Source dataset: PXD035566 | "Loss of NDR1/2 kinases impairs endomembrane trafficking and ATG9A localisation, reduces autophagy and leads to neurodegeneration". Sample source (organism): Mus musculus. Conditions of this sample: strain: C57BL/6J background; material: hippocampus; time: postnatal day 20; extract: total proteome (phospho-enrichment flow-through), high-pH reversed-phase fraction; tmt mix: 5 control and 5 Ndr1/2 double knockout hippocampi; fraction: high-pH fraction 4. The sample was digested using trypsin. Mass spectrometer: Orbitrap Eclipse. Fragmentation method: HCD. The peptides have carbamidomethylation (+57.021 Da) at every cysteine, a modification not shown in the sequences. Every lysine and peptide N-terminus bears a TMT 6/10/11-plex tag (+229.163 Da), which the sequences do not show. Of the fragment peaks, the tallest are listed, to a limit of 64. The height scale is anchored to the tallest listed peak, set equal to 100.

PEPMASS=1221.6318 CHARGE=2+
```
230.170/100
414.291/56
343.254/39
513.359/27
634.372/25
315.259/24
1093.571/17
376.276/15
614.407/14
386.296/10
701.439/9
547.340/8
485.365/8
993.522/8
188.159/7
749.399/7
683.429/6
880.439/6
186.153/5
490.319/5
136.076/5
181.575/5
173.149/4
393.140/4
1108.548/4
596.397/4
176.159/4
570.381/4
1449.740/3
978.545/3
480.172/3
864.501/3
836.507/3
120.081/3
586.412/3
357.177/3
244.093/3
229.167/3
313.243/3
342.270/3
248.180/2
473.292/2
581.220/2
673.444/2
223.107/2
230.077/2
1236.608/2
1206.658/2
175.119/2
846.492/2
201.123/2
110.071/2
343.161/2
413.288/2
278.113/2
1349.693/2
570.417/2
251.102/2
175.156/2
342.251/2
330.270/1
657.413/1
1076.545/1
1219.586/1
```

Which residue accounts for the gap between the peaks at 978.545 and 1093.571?
Here the gap is 115.026, a match for aspartate (D) with its residue mass of 115.027.

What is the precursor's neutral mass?
Using (m/z − 1.00728) × 2, the mass is 2441.249 Da.

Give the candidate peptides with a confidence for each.
1. LAVTSYNDIQDLMDSGNK | 0.99

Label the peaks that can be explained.
136.076: imm(Y)
201.123: int. VT
223.107: int. SY-CO
230.077: int. ND
230.170: tag ion
244.093: int. QD
251.102: int. SY
278.113: int. YN
315.259: a1
343.161: int. NDI
343.254: b1
357.177: int. DIQ
376.276: y1
386.296: a2
393.140: int. YND
414.291: b2
473.292: y2-NH3
480.172: int. SYND
485.365: a3
490.319: y2
513.359: b3
547.340: y3
586.412: a4
596.397: b4-H2O
614.407: b4
634.372: y4
673.444: a5
683.429: b5-H2O
701.439: b5
749.399: y5
836.507: a6
846.492: b6-H2O
864.501: b6
880.439: y6
978.545: b7
993.522: y7
1076.545: b8-NH3
1093.571: b8
1108.548: y8
1206.658: b9
1219.586: y9-NH3
1236.608: y9
1349.693: y10
1449.740: b11